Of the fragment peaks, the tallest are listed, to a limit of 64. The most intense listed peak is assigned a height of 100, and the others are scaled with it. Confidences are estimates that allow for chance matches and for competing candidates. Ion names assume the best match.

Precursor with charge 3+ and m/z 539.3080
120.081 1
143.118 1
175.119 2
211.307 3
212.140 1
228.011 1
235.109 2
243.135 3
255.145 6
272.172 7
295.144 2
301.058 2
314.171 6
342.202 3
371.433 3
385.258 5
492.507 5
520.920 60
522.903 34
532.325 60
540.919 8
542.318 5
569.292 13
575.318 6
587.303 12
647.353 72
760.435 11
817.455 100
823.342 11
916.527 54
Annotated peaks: y1 175.119, y2 272.172, y3 385.258, y4 532.325, y5 647.353, y6 760.435, y7 817.455, y8 916.527, b6 587.303, y2-NH3 255.145, y10-NH3++ 542.318, b6-H2O 569.292, LE internal 243.135, LEA internal 314.171, VLE internal 342.202, Imm-F 120.081
Match: SSVLEAIVGLDFLPR
How sure: 0.99
Lower-ranked matches: n/a
Modified residues: none; Theoretical neutral mass: 1614.8981 Da; Precursor mass error: +2.5 ppm; Matched intensity: 72%; Bond coverage: 9 of 14

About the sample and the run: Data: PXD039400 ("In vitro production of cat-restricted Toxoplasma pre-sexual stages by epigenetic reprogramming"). Species listed for the study: Homo sapiens and Toxoplasma gondii RH. Conditions of this sample: strain: RH AP2XII-1 mAID / AP2XI-2 mAID; material: infected human foreskin fibroblast cells; genotype: AP2XII-1 and AP2XI-2 conditional double knockdown (auxin-inducible degron); treatment: indole-3-acetic acid (AP2 depletion); time: 48 h; medium: DMEM with 10% fetal bovine serum. The proteins underwent trypsin digestion. MS instrument: Q Exactive HF.